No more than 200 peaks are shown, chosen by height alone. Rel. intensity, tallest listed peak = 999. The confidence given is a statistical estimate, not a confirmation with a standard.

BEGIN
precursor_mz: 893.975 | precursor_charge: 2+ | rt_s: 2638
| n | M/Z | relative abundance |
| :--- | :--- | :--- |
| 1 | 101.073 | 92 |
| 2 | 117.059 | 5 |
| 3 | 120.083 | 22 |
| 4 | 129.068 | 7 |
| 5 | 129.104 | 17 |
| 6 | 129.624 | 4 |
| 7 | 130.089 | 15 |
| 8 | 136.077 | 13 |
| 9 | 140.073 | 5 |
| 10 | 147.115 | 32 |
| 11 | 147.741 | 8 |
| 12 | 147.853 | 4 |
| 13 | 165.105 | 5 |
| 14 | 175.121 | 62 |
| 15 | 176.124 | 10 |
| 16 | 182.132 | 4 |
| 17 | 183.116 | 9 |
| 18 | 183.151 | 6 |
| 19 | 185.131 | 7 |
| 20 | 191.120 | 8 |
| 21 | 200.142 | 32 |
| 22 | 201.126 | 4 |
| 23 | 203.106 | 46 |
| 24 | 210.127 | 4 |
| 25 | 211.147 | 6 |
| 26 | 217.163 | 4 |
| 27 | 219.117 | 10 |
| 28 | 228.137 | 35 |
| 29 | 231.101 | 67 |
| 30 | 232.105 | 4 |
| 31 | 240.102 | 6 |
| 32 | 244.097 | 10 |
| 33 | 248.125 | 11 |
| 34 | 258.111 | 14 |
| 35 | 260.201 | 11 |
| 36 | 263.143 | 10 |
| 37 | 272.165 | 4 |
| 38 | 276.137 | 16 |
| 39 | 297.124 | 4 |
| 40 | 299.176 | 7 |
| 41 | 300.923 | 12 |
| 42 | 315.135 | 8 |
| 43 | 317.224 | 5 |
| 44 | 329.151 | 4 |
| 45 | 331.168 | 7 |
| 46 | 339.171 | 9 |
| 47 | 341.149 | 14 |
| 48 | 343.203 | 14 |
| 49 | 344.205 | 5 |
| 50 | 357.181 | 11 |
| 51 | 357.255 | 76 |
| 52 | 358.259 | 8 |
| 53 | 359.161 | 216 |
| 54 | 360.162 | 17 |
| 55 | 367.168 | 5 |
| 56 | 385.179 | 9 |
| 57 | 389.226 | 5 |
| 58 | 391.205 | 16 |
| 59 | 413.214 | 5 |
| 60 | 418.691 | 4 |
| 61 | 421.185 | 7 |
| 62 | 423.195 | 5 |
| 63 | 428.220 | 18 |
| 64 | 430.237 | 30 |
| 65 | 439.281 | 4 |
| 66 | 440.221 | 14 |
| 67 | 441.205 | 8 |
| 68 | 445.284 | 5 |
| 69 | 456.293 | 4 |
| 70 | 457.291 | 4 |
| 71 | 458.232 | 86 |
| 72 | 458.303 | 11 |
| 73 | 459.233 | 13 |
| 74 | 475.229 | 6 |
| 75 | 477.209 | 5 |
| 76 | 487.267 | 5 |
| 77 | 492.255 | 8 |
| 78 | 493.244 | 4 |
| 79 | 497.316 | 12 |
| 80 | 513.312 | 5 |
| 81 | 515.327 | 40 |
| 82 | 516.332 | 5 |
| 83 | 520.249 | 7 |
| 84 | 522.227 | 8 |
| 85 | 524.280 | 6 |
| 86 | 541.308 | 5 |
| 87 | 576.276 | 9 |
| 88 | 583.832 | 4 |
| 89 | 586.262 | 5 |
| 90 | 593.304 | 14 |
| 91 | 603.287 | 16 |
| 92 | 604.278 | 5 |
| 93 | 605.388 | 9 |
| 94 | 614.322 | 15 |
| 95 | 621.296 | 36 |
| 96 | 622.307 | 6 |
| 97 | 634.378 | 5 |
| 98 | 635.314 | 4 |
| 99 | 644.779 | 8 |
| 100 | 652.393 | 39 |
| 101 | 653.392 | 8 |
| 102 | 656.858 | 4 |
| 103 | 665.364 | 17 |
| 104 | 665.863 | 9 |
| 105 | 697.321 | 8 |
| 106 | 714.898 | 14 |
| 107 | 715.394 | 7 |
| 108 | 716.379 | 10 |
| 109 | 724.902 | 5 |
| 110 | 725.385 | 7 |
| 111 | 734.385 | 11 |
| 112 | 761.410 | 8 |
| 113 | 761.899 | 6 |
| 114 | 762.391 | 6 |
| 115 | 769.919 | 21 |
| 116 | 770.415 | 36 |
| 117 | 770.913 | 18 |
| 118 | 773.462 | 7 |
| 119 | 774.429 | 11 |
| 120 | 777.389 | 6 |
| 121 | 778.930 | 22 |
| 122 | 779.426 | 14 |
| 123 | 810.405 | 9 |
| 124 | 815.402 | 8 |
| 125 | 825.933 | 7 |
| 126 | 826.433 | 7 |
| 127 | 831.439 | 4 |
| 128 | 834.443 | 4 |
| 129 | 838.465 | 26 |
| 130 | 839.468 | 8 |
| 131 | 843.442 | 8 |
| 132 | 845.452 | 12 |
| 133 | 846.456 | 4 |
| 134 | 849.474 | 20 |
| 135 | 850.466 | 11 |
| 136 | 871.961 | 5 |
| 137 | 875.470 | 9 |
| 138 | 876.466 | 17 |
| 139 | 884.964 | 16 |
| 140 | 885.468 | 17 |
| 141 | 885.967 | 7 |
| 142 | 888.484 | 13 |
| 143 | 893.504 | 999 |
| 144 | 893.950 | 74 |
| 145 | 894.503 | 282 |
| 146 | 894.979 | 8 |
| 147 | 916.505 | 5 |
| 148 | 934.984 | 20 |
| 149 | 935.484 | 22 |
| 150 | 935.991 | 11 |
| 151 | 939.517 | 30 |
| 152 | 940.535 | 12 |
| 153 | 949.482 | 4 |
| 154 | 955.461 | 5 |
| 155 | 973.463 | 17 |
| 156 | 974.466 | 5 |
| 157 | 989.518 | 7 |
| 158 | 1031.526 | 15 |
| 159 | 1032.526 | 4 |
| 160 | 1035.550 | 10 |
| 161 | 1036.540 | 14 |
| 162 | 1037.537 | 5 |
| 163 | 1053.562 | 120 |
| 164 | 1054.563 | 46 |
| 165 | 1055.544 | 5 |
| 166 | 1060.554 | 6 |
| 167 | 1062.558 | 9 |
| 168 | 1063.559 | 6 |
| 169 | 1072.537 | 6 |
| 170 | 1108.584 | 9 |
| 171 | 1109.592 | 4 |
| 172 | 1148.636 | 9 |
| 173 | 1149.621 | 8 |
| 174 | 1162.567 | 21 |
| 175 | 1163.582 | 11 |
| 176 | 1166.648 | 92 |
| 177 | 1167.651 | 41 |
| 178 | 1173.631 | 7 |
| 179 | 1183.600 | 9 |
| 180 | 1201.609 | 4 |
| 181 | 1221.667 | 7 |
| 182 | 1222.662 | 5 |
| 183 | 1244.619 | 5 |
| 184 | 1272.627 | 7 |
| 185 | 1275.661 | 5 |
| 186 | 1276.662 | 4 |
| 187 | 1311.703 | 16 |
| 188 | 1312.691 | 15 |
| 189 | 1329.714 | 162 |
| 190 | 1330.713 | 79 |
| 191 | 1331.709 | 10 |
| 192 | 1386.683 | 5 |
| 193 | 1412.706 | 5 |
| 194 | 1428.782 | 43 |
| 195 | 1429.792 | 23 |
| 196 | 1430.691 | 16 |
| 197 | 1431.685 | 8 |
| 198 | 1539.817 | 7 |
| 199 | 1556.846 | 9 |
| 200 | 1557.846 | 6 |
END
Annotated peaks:
* 147.115 = y1 +K
* 260.201 = y2 +L
* 357.255 = y3 +P
* 458.303 = y4 +T
* 515.327 = y5 +G
* 652.393 = y6 +H
* 838.465 = y7 +W
* 939.517 = y8 +T
* 1053.562 = y9 +N
* 1166.648 = y10 +I
* 583.832 = y10++
* 1329.714 = y11 +Y
* 665.364 = y11++
* 1428.782 = y12 +V
* 714.898 = y12++
* 1556.846 = y13 +Q
* 778.930 = y13++
* 843.442 = y14++ +E
* 231.101 = b2 +TE
* 359.161 = b3 +Q
* 458.232 = b4 +V
* 621.296 = b5 +Y
* 734.385 = b6 +I
* 949.482 = b8 +NT
* 1272.627 = b10 +WH
* 1430.691 = b12 +GT
* 129.104 = y1-H2O
* 130.089 = y1-NH3
* 497.316 = y5-H2O
* 634.378 = y6-H2O
* 1035.550 = y9-H2O
* 1036.540 = y9-NH3
* 1148.636 = y10-H2O
* 1149.621 = y10-NH3
* 1311.703 = y11-H2O
* 1312.691 = y11-NH3
* 1539.817 = y13-NH3
* 769.919 = y13-H2O++
* 770.415 = y13-NH3++
* 834.443 = y14-H2O++
* 341.149 = b3-H2O
* 440.221 = b4-H2O
* 441.205 = b4-NH3
* 603.287 = b5-H2O
* 716.379 = b6-H2O
* 203.106 = a2
* 331.168 = a3
* 430.237 = a4
* 593.304 = a5
* 1244.619 = a10
* 884.964 = p-H2O++
* 183.151 = internal-PL-CO
* 200.142 = internal-QV-CO
* 211.147 = internal-PL
* 228.137 = internal-QV
* 240.102 = internal-EQ-H2O
* 258.111 = internal-EQ
* 263.143 = internal-VY
* 339.171 = internal-EQV-H2O
* 357.181 = internal-EQV
* 391.205 = internal-QVY
* 492.255 = internal-YINT
* 520.249 = internal-EQVY
* 101.073 = imm(Q)
* 136.077 = imm(Y)
* 232.105 = b2 13C
* 358.259 = y3 13C
* 360.162 = b3 13C
* 459.233 = b4 13C
* 516.332 = y5 13C
* 653.392 = y6 13C
* 665.863 = y11++ 13C
* 715.394 = y12++ 13C
* 770.913 = y13-NH3++ 13C
* 779.426 = y13++ 13C
* 839.468 = y7 13C
* 885.468 = p-H2O++ 13C
* 885.967 = p-H2O++ 13C2
* 1037.537 = y9-NH3 13C
* 1054.563 = y9 13C
* 1167.651 = y10 13C
* 1330.713 = y11 13C
* 1331.709 = y11 13C2
* 1429.792 = y12 13C
* 1431.685 = b12 13C
* 1557.846 = y13 13C
Peptide matches:
- TEQVYINTWHGTPLK, probability 0.99
Modifications: none
Formula: C82H123N21O24
Calculated monoisotopic mass: 1785.9050 Da
Taxon: Brochothrix thermosphacta
Precursor neutral mass: 1785.935 Da

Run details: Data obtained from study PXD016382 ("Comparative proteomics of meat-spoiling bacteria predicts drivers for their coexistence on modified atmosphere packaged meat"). Experimental condition: material: bacterial cells; medium: meat simulation medium; time: exponential growth phase. Digestion was done with trypsin. MS2 spectra: HCD, acquired on Q Exactive HF-X.